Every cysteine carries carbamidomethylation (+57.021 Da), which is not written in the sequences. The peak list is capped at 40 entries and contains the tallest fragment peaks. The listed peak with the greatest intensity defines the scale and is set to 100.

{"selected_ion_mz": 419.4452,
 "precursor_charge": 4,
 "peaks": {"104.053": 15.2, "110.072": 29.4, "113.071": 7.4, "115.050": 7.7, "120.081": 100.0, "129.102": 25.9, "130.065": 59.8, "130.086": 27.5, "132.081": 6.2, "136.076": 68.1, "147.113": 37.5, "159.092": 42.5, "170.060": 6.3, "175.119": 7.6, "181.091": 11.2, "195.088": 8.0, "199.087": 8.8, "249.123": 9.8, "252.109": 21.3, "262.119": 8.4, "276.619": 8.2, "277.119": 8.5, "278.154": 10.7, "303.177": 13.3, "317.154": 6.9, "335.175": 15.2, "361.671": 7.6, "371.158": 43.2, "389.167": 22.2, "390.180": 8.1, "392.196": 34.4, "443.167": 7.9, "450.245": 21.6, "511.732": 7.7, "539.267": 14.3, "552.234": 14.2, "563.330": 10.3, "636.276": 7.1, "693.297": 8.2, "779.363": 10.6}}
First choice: HNHYLGGWGNFGGMK, 0.99
Formula: C76H103N23O19S | Calculated monoisotopic mass: 1673.7521 Da | Precursor error: -0.3 ppm | Bonds covered: 11 of 14 | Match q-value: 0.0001 | Neutral mass: 1673.752 Da
Peak assignments:
- 104.053: imm(M)
- 110.072: imm(H)
- 115.050: internal GG
- 120.081: imm(F)
- 129.102: y1-H2O
- 130.086: y1-NH3
- 136.076: imm(Y)
- 147.113: y1
- 159.092: imm(W)
- 195.088: b3(2+)
- 252.109: b2
- 262.119: internal NF
- 276.619: b4(2+)
- 278.154: y2
- 335.175: y3
- 361.671: b6(2+)
- 371.158: b3-H2O
- 389.167: b3
- 390.180: b7(2+)
- 392.196: y4
- 511.732: b9(2+)
- 539.267: y5
- 552.234: b4
- 636.276: y6-NH3
- 693.297: y7-NH3
- 779.363: b7

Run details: The specimen is from Neurospora crassa. Experimental condition: strain: FGSC 2489; genotype: wild type; medium: Vogel's salts, pre-grown on 2% sucrose; treatment: glucomannodextrins; dose: 2 mM; time: 2 minute. Proteins were proteolysed with trypsin. The instrument was Q Exactive.